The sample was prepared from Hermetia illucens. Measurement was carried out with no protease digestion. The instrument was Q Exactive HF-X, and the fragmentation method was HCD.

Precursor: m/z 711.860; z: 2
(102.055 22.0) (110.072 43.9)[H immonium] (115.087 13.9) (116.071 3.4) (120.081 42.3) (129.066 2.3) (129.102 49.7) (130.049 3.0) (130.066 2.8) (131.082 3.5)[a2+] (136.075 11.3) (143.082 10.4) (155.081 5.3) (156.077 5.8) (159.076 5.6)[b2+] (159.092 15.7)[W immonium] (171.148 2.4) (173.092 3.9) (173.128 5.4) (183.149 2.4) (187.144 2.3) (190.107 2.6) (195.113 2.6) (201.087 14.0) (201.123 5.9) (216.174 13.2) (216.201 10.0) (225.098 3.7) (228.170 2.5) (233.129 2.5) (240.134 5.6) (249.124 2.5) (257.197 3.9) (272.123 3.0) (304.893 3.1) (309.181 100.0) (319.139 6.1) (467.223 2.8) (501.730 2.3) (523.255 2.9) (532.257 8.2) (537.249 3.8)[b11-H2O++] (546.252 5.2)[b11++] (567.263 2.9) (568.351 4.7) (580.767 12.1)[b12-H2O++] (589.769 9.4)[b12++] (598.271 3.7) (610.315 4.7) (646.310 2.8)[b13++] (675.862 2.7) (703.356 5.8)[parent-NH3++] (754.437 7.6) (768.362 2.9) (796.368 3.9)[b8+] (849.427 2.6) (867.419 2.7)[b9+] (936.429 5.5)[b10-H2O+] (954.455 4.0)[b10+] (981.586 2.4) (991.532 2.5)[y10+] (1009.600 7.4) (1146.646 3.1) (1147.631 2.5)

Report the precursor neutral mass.
Mass (neutral) 1421.705 Da, computed as (m/z − 1.00728) × 2.

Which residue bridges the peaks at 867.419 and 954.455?
Taking the difference yields 87.036, in agreement with serine (S), residue mass 87.032.

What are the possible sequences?
1. SASWGHGIASHSLI (99%)

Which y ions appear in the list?
y10.

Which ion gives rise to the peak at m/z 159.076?
m/z 159.076 = b2+; the first 2 residues (SA), charge 1+.